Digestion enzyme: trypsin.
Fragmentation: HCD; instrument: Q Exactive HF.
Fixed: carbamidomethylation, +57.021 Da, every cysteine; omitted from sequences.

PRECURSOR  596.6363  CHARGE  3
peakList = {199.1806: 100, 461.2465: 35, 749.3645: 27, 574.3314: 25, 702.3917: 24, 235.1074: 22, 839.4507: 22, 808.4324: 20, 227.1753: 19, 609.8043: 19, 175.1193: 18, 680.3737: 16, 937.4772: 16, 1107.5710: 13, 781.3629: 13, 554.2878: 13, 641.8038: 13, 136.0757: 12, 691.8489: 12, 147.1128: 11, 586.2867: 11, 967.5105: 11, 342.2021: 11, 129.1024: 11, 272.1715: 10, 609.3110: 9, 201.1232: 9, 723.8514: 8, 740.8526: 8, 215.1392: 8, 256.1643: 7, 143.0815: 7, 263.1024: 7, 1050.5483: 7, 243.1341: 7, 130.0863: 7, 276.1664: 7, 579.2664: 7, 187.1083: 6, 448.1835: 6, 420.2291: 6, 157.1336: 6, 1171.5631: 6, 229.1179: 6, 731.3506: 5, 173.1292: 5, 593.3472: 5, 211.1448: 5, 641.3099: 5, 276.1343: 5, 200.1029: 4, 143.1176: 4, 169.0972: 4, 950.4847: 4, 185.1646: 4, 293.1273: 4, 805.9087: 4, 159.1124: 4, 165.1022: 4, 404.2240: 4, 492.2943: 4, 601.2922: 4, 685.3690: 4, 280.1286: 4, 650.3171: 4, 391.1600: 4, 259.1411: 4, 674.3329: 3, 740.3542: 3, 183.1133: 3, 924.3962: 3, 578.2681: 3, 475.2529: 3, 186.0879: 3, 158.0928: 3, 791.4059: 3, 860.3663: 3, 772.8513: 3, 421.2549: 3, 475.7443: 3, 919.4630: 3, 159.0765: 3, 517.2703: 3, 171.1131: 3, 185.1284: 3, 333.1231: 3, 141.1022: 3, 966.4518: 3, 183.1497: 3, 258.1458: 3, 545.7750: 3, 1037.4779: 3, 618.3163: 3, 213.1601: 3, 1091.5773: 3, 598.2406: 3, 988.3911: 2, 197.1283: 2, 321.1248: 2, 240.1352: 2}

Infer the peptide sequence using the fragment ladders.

For the precursor at m/z 596.6363 in charge state 3+, the neutral mass is 1786.887 Da.

The y-ion series, read from the C-terminus, with a start of 19.018 (water plus a proton):
y1 175.1193: +156.1015 = R
y2 276.1664: +101.0471 = T
y3 404.2240: +128.0576 = Q
y4 461.2465: +57.0225 = G
y5 574.3314: +113.0849 = L/I
y6 702.3917: +128.0603 = Q
y7 839.4507: +137.0590 = H
y8 967.5105: +128.0598 = Q
y10 1171.5631: +204.0526 = a mass that would fit G + M(+15.99)
Subtract the last y ion from the whole peptide (MH+): 616.33 = an unassigned stretch

b ladder (N-terminus first), start = proton (1.007):
b2 227.1753: +226.1680 = a mass that would fit L/I + L/I
b3 342.2021: +115.0268 = D

b 342.2021 plus y 1171.5631 differs from the neutral mass plus two protons by 275.14 = a mass that would fit F + Q, or K + M(+15.99)

Combined: [226.1680 Da]D[275.14 Da][204.0526 Da]QHQLGQTR. These steps give only the mass of each gap. I and L are not distinguished.

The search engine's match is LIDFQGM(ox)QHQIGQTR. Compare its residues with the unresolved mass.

LI accounts for the 226.1680 gap (calc. 226.168).
FQ accounts for the 275.14 gap (calc. 275.127).
GM(ox) accounts for the 204.0526 gap (calc. 204.057).
The whole peptide comes to 1786.878 Da, against 1786.887 measured.

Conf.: 0.99
What each peak is:
- 143.1176: int(IG-28)
- 158.0928: y1-17
- 171.1131: int(IG)
- 175.1193: y1
- 186.0879: int(QG)
- 199.1806: a2
- 201.1232: int(ID-28)
- 227.1753: b2
- 229.1179: int(ID)
- 235.1074: int(DF-28)
- 259.1411: y2-17
- 263.1024: int(DF)
- 276.1343: int(FQ)
- 276.1664: y2
- 333.1231: int(QGM(ox))
- 342.2021: b3
- 391.1600: int(DFQ)
- 404.2240: y3
- 420.2291: y7(2+)
- 448.1835: int(DFQG)
- 461.2465: y4
- 475.2529: y8-18(2+)
- 475.7443: y8-17(2+)
- 554.2878: y10-64(2+)
- 574.3314: y5
- 586.2867: y10(2+)
- 618.3163: y11-64(2+)
- 641.3099: y11-18(2+)
- 641.8038: y11-17(2+)
- 650.3171: y11(2+)
- 685.3690: y6-17
- 691.8489: y12-64(2+)
- 702.3917: y6
- 723.8514: y12(2+)
- 749.3645: y13-64(2+)
- 772.8513: y13-17(2+)
- 781.3629: y13(2+)
- 839.4507: y7
- 950.4847: y8-17
- 967.5105: y8
- 1050.5483: y9-64
- 1107.5710: y10-64
- 1171.5631: y10